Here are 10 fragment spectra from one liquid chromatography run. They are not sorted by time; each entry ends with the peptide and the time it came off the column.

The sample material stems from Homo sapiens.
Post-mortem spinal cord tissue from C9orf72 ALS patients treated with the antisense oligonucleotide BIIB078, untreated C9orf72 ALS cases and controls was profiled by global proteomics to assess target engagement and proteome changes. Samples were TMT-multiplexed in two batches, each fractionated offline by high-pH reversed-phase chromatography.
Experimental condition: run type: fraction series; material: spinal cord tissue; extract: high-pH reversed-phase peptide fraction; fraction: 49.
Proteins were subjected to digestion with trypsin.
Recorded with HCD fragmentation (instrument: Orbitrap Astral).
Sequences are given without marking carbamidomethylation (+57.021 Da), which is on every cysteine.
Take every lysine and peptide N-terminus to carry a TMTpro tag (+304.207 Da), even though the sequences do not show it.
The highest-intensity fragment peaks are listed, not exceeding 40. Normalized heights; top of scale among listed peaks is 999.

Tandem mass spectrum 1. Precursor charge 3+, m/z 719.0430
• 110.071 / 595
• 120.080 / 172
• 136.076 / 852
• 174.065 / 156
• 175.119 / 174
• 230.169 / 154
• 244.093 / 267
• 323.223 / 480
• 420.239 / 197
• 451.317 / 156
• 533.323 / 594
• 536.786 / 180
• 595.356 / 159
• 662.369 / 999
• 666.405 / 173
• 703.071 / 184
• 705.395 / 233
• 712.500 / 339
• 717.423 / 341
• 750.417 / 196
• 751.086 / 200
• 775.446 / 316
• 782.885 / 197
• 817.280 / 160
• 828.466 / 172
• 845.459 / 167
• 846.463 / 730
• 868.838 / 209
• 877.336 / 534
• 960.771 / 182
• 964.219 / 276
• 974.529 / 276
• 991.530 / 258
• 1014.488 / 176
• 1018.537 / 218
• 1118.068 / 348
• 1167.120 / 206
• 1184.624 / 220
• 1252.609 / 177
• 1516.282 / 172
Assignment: DLEIQDYQESGATLIR
Est. probability: 0.99
Labelled peaks: immonium Y 136.08, y1 175.12, int. QD 244.09, b1 420.24, b2 533.32, b3 662.37, y7 717.42, b4 775.45, y8-18 828.47, y8 846.46, y9 974.53, b6 1018.54, y11 1252.61
Retention time: 9.3 min

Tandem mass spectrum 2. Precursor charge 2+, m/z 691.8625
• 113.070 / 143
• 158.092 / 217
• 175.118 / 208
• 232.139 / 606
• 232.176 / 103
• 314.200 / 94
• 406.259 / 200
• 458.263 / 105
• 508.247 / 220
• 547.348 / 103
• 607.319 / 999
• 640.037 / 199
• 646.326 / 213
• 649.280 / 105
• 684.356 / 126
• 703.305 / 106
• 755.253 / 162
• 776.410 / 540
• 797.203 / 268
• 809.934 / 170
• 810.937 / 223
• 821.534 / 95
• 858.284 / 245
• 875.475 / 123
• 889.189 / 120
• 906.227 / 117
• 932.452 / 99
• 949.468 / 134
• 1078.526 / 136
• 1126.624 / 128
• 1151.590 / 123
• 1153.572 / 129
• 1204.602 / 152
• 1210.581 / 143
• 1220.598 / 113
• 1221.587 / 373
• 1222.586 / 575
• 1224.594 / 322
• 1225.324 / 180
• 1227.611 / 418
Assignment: EINDVFEGR
Est. probability: 0.99
Labelled peaks: y1-17 158.09, y1 175.12, y2 232.14, a1 406.26, y4 508.25, y5 607.32, b4 776.41, b5 875.48, y8-17 932.45, y8 949.47, b7 1151.59
Retention time: 5.7 min

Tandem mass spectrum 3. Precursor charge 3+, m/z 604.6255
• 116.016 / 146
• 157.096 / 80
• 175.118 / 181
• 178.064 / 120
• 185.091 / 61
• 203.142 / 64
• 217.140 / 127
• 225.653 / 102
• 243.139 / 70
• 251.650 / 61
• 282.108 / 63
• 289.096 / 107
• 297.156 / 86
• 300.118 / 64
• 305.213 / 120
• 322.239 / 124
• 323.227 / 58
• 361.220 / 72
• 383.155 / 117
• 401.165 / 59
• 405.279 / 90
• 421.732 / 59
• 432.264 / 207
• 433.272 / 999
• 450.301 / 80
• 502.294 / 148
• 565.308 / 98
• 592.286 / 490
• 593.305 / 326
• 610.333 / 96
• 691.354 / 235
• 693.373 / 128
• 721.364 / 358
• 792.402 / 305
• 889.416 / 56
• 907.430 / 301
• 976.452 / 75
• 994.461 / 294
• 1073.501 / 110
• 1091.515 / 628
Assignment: QCQPSDTVCASVR
Est. probability: 0.99
Labelled peaks: int. PS-28 157.10, y1 175.12, int. PS 185.09, int. PSD-18 282.11, int. CQ 289.10, int. PSD 300.12, whole tag 305.21, y3 361.22, int. PSDT 401.17, a1 405.28, b1 433.27, a2 565.31, y5 592.29, b2 593.31, y6 691.35, a3 693.37, b3 721.36, y7 792.40, y8-18 889.42, y8 907.43, y9-18 976.45, y9 994.46, y10-18 1073.50, y10 1091.52
Retention time: 1.9 min

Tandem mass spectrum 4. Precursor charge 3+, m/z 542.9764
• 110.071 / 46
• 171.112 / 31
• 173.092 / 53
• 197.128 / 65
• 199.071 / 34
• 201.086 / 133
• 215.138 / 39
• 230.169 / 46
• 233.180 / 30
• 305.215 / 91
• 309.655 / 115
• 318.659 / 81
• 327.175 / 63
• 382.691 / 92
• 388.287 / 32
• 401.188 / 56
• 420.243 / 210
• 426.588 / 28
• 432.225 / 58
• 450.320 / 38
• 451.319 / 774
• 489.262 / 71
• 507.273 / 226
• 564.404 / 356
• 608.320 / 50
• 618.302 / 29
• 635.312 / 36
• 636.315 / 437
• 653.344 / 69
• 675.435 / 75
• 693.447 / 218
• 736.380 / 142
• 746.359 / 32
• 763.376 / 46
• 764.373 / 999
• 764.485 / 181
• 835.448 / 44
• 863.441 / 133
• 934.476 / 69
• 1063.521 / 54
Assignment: DSEQVAELK
Est. probability: 0.99
Labelled peaks: int. VA 171.11, int. AE-28 173.09, int. AE 201.09, whole tag 305.22, b1 420.24, y1 451.32, b2-18 489.26, b2 507.27, y2 564.40, a3 608.32, b3-18 618.30, b3 636.32, y3-18 675.44, y3 693.45, a4 736.38, b4-18 746.36, b4 764.37, y4 764.49, a5 835.45, b5 863.44, b6 934.48, b7 1063.52
Retention time: 4.3 min

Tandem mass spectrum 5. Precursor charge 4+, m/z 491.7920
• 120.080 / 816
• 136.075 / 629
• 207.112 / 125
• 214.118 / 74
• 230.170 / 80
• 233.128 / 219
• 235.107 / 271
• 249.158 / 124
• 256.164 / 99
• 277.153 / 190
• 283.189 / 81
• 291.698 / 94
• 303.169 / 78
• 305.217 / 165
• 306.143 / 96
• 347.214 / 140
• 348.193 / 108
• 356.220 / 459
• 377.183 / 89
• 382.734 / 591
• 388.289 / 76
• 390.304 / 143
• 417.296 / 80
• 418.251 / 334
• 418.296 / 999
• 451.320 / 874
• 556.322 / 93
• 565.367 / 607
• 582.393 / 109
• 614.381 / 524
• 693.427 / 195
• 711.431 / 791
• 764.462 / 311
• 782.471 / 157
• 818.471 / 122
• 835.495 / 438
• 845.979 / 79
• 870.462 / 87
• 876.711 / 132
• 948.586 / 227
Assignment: IFQAALYAAPYK
Est. probability: 0.99
Labelled peaks: immonium F 120.08, immonium Y 136.08, int. YA-28 207.11, int. YA 235.11, int. LY-28 249.16, int. AAL 256.16, int. LY 277.15, int. YAA 306.14, int. ALY 348.19, y3^2 356.22, a1 390.30, b1 418.30, y1 451.32, b2 565.37, y2 614.38, b3 693.43, y3 711.43, b4 764.46, y4 782.47, b5-17 818.47, b5 835.50, b6 948.59
Retention time: 12.7 min

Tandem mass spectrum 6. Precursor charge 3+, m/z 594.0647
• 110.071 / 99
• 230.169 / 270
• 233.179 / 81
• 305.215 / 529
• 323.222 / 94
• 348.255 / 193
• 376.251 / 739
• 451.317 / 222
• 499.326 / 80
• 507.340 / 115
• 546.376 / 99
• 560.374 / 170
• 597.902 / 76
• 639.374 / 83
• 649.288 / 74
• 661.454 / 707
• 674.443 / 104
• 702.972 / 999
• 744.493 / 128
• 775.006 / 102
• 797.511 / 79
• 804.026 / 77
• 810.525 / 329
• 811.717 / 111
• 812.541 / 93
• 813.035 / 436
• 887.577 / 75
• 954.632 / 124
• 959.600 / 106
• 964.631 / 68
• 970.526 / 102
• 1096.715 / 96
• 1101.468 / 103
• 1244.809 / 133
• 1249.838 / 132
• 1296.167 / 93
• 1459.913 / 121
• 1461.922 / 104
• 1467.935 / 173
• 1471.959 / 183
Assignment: APLTKPLK
Est. probability: 0.95
Labelled peaks: whole tag 305.22, a1 348.26, b1 376.25, y1 451.32, b5^2 560.37, y5^2 597.90, y3 661.45, y7^2 702.97, int. PLTK 744.49, int. PLTKPL 954.63
Retention time: 5.3 min

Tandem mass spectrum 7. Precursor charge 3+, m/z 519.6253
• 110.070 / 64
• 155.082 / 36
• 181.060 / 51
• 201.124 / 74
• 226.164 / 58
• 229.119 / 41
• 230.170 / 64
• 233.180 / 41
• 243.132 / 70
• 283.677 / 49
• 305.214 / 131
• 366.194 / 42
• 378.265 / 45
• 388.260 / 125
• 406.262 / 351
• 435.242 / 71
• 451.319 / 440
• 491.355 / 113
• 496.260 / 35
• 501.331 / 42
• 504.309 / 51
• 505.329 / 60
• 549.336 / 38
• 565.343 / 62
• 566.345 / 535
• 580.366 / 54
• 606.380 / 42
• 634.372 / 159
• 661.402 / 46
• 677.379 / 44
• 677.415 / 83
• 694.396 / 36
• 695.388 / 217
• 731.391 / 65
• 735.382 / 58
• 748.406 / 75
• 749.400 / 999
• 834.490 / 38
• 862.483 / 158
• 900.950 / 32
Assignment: TIDDLEDK
Est. probability: 0.99
Labelled peaks: int. ID-28 201.12, y1^2 226.16, int. ID 229.12, int. LE 243.13, y2^2 283.68, whole tag 305.21, a1 378.27, b1 406.26, y1 451.32, a2 491.36, b2-18 501.33, y2 566.35, a3 606.38, b3 634.37, y3-18 677.38, y3 695.39, b4-18 731.39, b4 749.40, a5 834.49, b5 862.48
Retention time: 5.5 min

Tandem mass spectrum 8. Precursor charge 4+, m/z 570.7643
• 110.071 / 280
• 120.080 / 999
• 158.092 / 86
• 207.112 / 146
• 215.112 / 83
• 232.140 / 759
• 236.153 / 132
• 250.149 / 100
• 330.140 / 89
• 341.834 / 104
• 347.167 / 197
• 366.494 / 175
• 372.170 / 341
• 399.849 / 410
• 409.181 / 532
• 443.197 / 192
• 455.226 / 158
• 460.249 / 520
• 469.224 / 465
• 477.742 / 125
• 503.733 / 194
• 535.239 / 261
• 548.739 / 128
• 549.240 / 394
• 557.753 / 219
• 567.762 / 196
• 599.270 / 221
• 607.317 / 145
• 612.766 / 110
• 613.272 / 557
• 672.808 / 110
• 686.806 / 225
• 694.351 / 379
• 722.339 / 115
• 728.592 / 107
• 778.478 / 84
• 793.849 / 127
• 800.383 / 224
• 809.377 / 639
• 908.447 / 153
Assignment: GHGEDHCQFVDSFLDGR
Est. probability: 0.99
Labelled peaks: immonium H 110.07, immonium F 120.08, y1-17 158.09, y2-17 215.11, y2 232.14, b2^2 250.15, y3-17 330.14, y3 347.17, b7^3 366.49, b8^3 409.18, y4 460.25, b6^2 469.22, b7^2 549.24, y5 607.32, b8^2 613.27, b9^2 686.81, y6 694.35, b11^2 793.85, b5 800.38, y7 809.38, y8 908.45
Retention time: 5.2 min

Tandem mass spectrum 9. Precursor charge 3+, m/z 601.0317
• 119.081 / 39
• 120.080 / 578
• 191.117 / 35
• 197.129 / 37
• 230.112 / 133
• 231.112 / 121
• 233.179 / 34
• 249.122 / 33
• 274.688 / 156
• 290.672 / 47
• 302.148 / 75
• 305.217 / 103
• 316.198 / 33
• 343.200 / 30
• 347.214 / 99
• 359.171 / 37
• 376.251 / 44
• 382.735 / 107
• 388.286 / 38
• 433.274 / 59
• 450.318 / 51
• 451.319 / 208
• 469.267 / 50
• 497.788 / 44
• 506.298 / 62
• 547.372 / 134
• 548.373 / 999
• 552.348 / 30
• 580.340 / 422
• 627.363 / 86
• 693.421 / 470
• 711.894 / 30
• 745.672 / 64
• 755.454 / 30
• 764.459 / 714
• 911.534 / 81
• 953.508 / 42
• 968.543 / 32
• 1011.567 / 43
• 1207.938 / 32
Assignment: AGFLAFTQLPK
Est. probability: 0.99
Labelled peaks: immonium F 120.08, int. TQ 230.11, int. FT-18 231.11, int. FT 249.12, y2^2 274.69, b1 376.25, b2 433.27, y1 451.32, y2 548.37, a3 552.35, b3 580.34, b4 693.42, b5 764.46, b6 911.53
Retention time: 13.3 min

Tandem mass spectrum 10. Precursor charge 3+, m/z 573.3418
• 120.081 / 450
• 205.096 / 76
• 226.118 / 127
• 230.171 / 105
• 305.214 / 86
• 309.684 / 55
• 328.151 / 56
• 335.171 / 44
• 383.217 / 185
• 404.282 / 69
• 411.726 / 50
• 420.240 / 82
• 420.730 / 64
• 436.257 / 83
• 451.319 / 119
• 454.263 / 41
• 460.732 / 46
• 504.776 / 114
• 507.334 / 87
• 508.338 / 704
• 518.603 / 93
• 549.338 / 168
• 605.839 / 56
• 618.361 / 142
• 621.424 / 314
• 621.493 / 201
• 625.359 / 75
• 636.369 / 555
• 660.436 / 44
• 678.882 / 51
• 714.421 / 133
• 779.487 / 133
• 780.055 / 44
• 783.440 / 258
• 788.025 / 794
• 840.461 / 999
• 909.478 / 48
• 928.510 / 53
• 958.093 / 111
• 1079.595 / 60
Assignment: MLSFGVSALGK
Est. probability: 0.99
Labelled peaks: immonium F 120.08, int. FG 205.10, whole tag 305.21, b1 436.26, y1 451.32, y2 508.34, b2 549.34, b3-18 618.36, y3 621.42, b3 636.37, y5 779.49, b4 783.44, b5 840.46, b8-18 1079.60
Retention time: 12.4 min